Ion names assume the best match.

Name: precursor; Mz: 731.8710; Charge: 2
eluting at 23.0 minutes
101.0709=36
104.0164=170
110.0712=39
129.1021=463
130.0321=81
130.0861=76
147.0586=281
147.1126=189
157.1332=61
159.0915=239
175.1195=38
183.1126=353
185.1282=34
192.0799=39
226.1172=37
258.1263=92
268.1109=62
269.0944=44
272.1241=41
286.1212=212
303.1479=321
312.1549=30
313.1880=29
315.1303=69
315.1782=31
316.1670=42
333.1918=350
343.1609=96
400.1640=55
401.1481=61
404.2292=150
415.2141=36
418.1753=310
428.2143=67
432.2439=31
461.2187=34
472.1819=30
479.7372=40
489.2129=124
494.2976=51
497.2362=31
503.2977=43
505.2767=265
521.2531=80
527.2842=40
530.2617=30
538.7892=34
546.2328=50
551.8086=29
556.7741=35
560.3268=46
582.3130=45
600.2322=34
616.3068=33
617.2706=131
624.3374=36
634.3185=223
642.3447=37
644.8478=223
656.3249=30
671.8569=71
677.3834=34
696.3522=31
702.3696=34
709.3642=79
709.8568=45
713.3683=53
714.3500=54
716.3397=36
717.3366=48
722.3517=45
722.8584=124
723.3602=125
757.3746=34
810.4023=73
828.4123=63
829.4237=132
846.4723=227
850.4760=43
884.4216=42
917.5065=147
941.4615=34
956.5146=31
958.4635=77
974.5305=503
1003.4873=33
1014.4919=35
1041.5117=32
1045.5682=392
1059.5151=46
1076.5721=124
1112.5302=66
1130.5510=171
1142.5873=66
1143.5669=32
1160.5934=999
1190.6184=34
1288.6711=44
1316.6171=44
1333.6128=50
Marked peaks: y1 = 147.1126; y2 = 333.1918; y3 = 404.2292; y4 = 505.2767; y5 = 634.3185; y7 = 846.4723; y8 = 917.5065; y9 = 974.5305; y10 = 1045.5682; y11 = 1160.5934; y12(2+) = 644.8478; b2 = 303.1479; b3 = 418.1753; b4 = 489.2129; b5 = 546.2328; b6 = 617.2706; b8 = 829.4237; b8(2+) = 415.2141; b9 = 958.4635; b9(2+) = 479.7372; b10 = 1059.5151; b10(2+) = 530.2617; b11 = 1130.5510; y1-H2O = 129.1021; y1-NH3 = 130.0861; y2-NH3 = 316.1670; y5-H2O = 616.3068; y9-H2O = 956.5146; y11-H2O = 1142.5873; y11-NH3 = 1143.5669; b2-NH3 = 286.1212; b3-H2O = 400.1640; b3-NH3 = 401.1481; b4-NH3 = 472.1819; b10-H2O = 1041.5117; b10-H2O(2+) = 521.2531; b11-H2O = 1112.5302; b11-H2O(2+) = 556.7741; a1 = 147.0586; a4 = 461.2187; parent-H2O(2+) = 722.8584; parent-NH3(2+) = 723.3602; int AI-CO = 157.1332; int AI = 185.1282; int AGAI = 313.1880; int DAGA = 315.1303; immonium W = 159.0915
Interpretation: C[+71.0371]KDAGAIVETAWK
Assignment confidence: very likely, 90%
Modifications: propionamide on C1; Theoretical neutral mass: 1461.7286 Da; Mass error: -0.8 ppm; Backbone bonds with an ion: 11 of 12; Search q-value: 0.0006; Protein: UDP-glucose 4-epimerase (Amuc_1125, B2UR66); Protein's organism: Akkermansia muciniphila; Observed mass: 1461.727 Da; Order not fixed by the main ion series: I7-V8

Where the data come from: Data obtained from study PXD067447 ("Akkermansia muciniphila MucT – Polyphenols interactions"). The material is from Akkermansia muciniphila ATCC BAA-835. Recorded for this sample: strain: MucT (ATCC BAA-835); material: cells; medium: basal medium; treatment: vehicle control; time: 21 h. Proteolysis was carried out with trypsin. The measurements used Orbitrap Exploris 480 as the mass spectrometer and HCD for fragmentation.